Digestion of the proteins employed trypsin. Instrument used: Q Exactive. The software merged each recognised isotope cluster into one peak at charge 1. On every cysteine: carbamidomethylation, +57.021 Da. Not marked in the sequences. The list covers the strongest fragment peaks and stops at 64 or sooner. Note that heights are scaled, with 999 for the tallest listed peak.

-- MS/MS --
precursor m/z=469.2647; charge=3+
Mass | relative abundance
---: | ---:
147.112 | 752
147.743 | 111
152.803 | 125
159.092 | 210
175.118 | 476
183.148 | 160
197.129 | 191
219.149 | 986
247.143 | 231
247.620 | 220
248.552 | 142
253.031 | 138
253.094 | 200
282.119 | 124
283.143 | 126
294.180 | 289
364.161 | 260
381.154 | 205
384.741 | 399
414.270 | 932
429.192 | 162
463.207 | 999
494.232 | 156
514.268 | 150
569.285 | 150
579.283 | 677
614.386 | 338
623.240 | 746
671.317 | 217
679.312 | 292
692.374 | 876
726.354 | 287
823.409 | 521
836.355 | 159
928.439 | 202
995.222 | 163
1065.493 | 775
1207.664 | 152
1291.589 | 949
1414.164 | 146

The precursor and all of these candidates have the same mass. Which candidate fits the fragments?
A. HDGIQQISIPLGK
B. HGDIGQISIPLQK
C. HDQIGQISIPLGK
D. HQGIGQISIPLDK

C (HDQIGQISIPLGK). Matched ions (b and y): 5 for A, 1 for B, 8 for C and 1 for D.

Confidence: very high, 99%
Assigned peaks:
147.112 y1
414.270 y4
614.386 y6
253.094 b2
381.154 b3
494.232 b4
247.620 b4++
679.312 b6